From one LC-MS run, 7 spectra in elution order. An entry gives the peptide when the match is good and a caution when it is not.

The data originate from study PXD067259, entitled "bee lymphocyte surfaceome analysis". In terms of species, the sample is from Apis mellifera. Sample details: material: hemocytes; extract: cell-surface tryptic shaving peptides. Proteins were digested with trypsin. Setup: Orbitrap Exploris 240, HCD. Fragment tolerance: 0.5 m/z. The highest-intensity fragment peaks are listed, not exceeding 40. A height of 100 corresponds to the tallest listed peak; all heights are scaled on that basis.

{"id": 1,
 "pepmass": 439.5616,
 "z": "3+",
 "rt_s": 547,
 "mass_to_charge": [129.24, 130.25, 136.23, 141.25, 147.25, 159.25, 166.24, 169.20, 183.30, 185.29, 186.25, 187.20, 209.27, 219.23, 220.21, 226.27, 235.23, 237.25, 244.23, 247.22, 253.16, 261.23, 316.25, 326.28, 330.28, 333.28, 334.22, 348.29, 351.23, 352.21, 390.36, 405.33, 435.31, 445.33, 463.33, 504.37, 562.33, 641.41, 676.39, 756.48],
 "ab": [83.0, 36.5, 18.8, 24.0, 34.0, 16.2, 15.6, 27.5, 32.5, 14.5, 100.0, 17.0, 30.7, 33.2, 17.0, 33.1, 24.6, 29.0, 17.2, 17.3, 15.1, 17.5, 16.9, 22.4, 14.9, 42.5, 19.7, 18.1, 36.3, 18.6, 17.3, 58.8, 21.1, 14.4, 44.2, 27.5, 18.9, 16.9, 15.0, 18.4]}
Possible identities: {"NVHPLDHVGSNK": "99%"}
Mods: none; Monoisotopic mass: 1315.6633 Da; Mass error: -0.2 ppm; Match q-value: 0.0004; Protein match: Larval-specific very high density lipoprotein precursor (726182, A0A7M6UWP8); Peptide ends: one end was not made by the enzyme
Fragment matches: y1-H2O at 129.24 | y1 at 147.25 | a2 at 186.25 | y2-NH3 at 244.23 | y2 at 261.23 | b3-H2O at 333.28 | y3 at 348.29 | b3 at 351.23 | y4 at 405.33 | y8^2 at 435.31 | y5 at 504.37 | y6 at 641.41 | b6 at 676.39 | y7 at 756.48

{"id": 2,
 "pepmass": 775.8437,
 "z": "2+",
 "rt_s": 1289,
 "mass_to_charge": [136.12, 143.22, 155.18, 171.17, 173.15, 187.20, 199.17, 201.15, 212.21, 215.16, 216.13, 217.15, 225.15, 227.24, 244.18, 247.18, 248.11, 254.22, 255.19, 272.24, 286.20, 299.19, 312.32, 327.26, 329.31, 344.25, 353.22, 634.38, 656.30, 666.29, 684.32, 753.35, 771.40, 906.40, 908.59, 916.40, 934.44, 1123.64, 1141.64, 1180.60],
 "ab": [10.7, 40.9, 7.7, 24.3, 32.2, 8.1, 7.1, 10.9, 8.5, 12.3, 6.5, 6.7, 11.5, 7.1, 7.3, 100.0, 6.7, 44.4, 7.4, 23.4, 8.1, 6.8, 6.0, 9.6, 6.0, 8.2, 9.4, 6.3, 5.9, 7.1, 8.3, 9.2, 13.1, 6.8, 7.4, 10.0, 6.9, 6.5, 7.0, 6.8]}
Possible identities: {"GITVSENESHSYPM": "90%"}
Mods: none; Monoisotopic mass: 1549.6719 Da; Mass error: +0.6 ppm; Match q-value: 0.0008; Protein match: Larval-specific very high density lipoprotein precursor (726182, A0A7M6UWP8); Peptide ends: one end was not made by the enzyme
Fragment matches: imm(Y) at 136.12 | a2 at 143.22 | b2 at 171.17 | a3 at 244.18 | y2 at 247.18 | b3-H2O at 254.22 | b3 at 272.24 | b4-H2O at 353.22 | y5 at 634.38 | b7-NH3 at 684.32 | b11-H2O at 1123.64 | b11 at 1141.64 | y10 at 1180.60

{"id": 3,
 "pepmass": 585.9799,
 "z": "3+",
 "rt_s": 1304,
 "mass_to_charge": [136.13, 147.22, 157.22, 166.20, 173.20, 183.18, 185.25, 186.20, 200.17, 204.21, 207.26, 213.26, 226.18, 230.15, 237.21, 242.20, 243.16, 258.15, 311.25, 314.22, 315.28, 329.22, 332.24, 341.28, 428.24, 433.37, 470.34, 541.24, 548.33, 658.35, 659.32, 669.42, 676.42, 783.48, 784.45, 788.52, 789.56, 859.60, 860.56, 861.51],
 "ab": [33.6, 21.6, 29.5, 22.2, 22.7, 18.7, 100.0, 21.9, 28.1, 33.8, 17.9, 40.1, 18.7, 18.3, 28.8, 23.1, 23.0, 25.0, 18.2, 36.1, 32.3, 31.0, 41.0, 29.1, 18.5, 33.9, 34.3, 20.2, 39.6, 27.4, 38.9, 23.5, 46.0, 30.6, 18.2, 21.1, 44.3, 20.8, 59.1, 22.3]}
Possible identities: {"VIQEAQNIAIQN[Deamidated]TQGK": "98%"}
Mods: deamidation on N12; Monoisotopic mass: 1754.9163 Da; Mass error: +0.9 ppm; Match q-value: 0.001; Protein match: Hexamerin 110 (Hex110, A0A7M6UMR7)
Fragment matches: y1 at 147.22 | a2 at 185.25 | y2 at 204.21 | b2 at 213.26 | y3-H2O at 314.22 | y3 at 332.24 | b3 at 341.28 | y4 at 433.37 | b4 at 470.34 | b5 or b10^2 at 541.24 | y5 at 548.33 | y6-H2O at 658.35 | b6 at 669.42 | y6 at 676.42 | b7 at 783.48 | b7 isotope at 784.45 | y7 at 789.56 | y8 at 860.56 | y8 isotope at 861.51

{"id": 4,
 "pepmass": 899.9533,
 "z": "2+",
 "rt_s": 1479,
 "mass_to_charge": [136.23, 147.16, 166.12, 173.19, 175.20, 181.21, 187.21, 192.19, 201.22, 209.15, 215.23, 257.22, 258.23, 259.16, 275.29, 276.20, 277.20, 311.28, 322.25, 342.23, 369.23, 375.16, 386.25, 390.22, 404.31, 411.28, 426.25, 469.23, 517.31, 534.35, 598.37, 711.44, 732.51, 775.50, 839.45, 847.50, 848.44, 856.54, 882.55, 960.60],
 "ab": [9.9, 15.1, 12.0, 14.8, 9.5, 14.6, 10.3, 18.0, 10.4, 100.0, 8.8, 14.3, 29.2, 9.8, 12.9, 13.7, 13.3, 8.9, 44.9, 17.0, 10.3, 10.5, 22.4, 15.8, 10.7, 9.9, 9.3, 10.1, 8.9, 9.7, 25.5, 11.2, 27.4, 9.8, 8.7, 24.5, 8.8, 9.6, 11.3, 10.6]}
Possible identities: {"AHIM[Oxidation]EIQLN[Deamidated]GGTIEQK": "99%"}
Mods: oxidation on M4 and deamidation on N9; Monoisotopic mass: 1797.8931 Da; Mass error: -0.6 ppm; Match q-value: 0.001; Protein match: 60S ribosomal protein L3 (LOC552445, A0A7M7TG21)
Fragment matches: y1 at 147.16 | a2 at 181.21 | b2 at 209.15 | y2-H2O at 257.22 | y2-NH3 at 258.23 | y2 at 275.29 | b3 at 322.25 | y3-H2O at 386.25 | y3 at 404.31 | b4 at 469.23 | y4 at 517.31 | b9^2 at 534.35 | b5 at 598.37 | b6 at 711.44 | y7 at 732.51 | b7 at 839.45 | y8 at 847.50 | y8 isotope at 848.44 | y9 at 960.60

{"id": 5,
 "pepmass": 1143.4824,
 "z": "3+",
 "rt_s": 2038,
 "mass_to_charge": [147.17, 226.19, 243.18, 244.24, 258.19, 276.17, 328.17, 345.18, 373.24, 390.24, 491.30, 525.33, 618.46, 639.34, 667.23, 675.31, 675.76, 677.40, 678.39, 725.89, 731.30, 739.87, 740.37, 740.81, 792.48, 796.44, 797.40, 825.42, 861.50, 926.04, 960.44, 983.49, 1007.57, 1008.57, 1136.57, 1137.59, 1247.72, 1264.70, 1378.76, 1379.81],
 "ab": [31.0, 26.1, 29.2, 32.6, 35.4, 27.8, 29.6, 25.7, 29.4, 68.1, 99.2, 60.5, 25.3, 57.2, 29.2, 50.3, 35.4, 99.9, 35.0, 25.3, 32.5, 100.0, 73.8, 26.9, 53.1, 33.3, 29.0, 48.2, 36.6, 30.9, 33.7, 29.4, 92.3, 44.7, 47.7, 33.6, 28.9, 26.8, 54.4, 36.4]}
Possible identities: {"DGAGSHNWGTHNDEIEESLNQESQDWTNEK at M+1": "90%", "DGAGSHNWGTHN[Deamidated]DEIEESLNQESQDWTNEK": "10%"}
The 1 Da shift has two readings: isotope or deamidation.
Mods: none; Monoisotopic mass: 3426.4257 Da; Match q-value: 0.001; Protein match: Plasminogen activator inhibitor 1 RNA-binding protein isoform X1 (409410, A0A7M7R632)
Fragment matches (top candidate): y1 at 147.17 | b3-H2O at 226.19 | b3 at 244.24 | y2 at 276.17 | y3-NH3 at 373.24 | y3 at 390.24 | y4 at 491.30 | b6 at 525.33 | b7 at 639.34 | b13^2 at 675.31 | y5 at 677.40 | y5 isotope at 678.39 | b14^2 at 739.87 | y6 at 792.48 | b15^2 at 796.44 | b8 at 825.42 | b10 at 983.49 | y8 at 1007.57 | y8 isotope at 1008.57 | y9 at 1136.57 | y9 isotope at 1137.59 | y10-NH3 at 1247.72 | y10 at 1264.70 | y11 at 1378.76 | y11 isotope at 1379.81

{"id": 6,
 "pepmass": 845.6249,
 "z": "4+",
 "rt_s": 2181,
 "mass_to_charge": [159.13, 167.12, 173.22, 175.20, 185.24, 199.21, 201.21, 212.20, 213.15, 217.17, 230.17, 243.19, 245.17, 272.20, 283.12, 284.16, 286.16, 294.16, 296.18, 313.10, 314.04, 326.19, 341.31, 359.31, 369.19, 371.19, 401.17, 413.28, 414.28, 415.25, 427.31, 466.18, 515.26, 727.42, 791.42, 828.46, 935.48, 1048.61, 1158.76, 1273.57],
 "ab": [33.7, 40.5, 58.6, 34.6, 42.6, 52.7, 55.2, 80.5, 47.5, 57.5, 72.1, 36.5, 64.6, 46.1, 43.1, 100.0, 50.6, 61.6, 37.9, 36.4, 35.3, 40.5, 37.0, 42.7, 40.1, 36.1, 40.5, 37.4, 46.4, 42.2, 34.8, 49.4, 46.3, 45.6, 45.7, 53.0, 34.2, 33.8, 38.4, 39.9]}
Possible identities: {"ISFNINHTVDSESEPNVEMTNDNPDIGDM[Oxidation]K at M+1": "60%"}
Fragment matches: a2 at 173.22 | b2 at 201.21 | y2 at 294.16 | y4 at 466.18 | y7 at 791.42 | y25^3 at 935.48

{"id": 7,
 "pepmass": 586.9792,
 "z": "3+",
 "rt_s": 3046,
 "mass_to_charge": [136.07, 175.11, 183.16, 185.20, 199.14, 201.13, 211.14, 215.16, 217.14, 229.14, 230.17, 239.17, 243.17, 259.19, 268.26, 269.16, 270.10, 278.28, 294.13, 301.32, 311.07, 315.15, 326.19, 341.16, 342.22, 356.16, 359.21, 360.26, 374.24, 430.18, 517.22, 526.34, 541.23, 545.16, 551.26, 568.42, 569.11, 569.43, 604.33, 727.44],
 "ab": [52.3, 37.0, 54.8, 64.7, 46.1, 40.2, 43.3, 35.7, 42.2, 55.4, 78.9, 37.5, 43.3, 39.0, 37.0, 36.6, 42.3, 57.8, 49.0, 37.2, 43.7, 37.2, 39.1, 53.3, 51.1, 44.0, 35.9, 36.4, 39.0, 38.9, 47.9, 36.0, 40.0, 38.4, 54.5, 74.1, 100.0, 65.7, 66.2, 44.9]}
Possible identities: {"N[Deamidated]NASEIALDILSTIQR": "55%", "NN[Deamidated]ASEIALDILSTIQR": "25%"}
The site of the modification is ambiguous.
Fragment matches (top candidate): y1 at 175.11 | b2 at 230.17 | y4 or b5 at 517.22 | y5 at 604.33